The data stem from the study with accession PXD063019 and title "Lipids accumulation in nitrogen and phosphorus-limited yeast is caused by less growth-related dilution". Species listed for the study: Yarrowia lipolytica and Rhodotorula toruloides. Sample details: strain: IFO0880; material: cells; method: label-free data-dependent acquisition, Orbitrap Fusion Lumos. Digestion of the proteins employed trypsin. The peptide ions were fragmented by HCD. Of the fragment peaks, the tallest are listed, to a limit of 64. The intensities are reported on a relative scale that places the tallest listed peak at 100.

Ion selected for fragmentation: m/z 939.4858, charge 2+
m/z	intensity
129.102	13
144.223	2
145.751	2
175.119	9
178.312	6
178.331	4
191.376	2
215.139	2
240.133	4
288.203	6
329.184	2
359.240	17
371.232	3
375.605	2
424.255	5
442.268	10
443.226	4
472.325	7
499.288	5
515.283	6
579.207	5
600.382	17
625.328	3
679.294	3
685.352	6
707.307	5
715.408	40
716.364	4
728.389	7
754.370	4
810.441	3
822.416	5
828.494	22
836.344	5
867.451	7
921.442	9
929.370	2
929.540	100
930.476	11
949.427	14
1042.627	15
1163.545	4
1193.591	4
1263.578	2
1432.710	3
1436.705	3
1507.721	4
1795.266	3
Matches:
1. IEKAGGEC(+47.98)ITLDQLALR [0.90]
Elemental formula: C78H136N22O29S; Monoisotopic mass: 1876.9564 Da; Mass error: +0.3 ppm; Share of listed intensity explained: 72%; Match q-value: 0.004; Precursor neutral mass: 1876.957 Da; Stretches of unproven order: I1-K3, G6-E7
Fragment matches:
m/z 175.119: y1
m/z 288.203: y2
m/z 359.240: y3
m/z 472.325: y4
m/z 600.382: y5
m/z 715.408: y6
m/z 828.494: y7
m/z 929.540: y8
m/z 1042.627: y9
m/z 1436.705: y13
m/z 754.370: y14^2+
m/z 371.232: b3
m/z 442.268: b4
m/z 499.288: b5
m/z 685.352: b7
m/z 836.344: b8
m/z 949.427: b9
m/z 424.255: b4-H2O
m/z 215.139: a2
m/z 930.476: p-H2O^2+
m/z 329.184: internal EKA